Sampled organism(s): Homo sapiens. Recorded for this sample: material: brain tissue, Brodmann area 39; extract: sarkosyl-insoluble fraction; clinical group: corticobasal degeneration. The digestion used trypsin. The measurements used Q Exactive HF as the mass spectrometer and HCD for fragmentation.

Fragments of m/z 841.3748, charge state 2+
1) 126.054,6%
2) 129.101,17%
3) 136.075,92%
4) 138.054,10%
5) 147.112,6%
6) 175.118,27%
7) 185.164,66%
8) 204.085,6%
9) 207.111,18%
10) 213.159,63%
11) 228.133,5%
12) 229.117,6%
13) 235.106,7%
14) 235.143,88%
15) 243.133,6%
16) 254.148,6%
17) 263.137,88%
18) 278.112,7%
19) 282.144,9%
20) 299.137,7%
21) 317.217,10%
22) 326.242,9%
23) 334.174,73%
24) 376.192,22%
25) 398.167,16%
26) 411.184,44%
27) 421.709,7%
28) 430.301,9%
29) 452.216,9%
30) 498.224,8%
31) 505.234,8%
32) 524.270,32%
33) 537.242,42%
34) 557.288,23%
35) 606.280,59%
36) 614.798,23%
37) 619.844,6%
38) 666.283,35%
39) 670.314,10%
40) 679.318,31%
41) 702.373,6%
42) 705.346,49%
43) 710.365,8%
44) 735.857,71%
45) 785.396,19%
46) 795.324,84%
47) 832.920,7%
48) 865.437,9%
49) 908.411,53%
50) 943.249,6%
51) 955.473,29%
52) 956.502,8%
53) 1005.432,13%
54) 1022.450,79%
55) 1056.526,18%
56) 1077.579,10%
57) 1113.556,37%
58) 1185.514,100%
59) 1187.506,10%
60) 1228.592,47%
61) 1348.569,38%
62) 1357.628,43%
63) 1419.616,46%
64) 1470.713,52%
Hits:
  VYAYYNLEESC[Propionamide]TR [very high]
Mods: propionamide on C11
Formula: C74H108N18O25S
Calculated monoisotopic mass: 1680.7454 Da
Matched intensity: 49%
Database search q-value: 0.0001
Protein's organism: Homo sapiens
Precursor neutral mass: 1680.735 Da
Order taken from the database: V1-Y2, S10-T12
Explained peaks:
1) 126.054,6% (?)
2) 129.101,17% (?)
3) 136.075,92% (imm Y)
4) 138.054,10% (?)
5) 147.112,6% (?)
6) 175.118,27% (y1)
7) 185.164,66% (?)
8) 204.085,6% (?)
9) 207.111,18% (int(YA-CO))
10) 213.159,63% (?)
11) 228.133,5% (int(NL))
12) 229.117,6% (?)
13) 235.106,7% (int(YA))
14) 235.143,88% (a2)
15) 243.133,6% (int(LE))
16) 254.148,6% (?)
17) 263.137,88% (b2)
18) 278.112,7% (int(YN))
19) 282.144,9% (?)
20) 299.137,7% (?)
21) 317.217,10% (?)
22) 326.242,9% (?)
23) 334.174,73% (b3)
24) 376.192,22% (?)
25) 398.167,16% (y6^2+)
26) 411.184,44% (?)
27) 421.709,7% (?)
28) 430.301,9% (?)
29) 452.216,9% (?)
30) 498.224,8% (?)
31) 505.234,8% (?)
32) 524.270,32% (?)
33) 537.242,42% (y4)
34) 557.288,23% (?)
35) 606.280,59% (?)
36) 614.798,23% (?)
37) 619.844,6% (?)
38) 666.283,35% (y5)
39) 670.314,10% (?)
40) 679.318,31% (?)
41) 702.373,6% (?)
42) 705.346,49% (?)
43) 710.365,8% (?)
44) 735.857,71% (?)
45) 785.396,19% (?)
46) 795.324,84% (y6)
47) 832.920,7% (?)
48) 865.437,9% (?)
49) 908.411,53% (y7)
50) 943.249,6% (?)
51) 955.473,29% (?)
52) 956.502,8% (?)
53) 1005.432,13% (y8-NH3)
54) 1022.450,79% (y8)
55) 1056.526,18% (?)
56) 1077.579,10% (?)
57) 1113.556,37% (?)
58) 1185.514,100% (y9)
59) 1187.506,10% (?)
60) 1228.592,47% (?)
61) 1348.569,38% (y10)
62) 1357.628,43% (?)
63) 1419.616,46% (y11)
64) 1470.713,52% (?)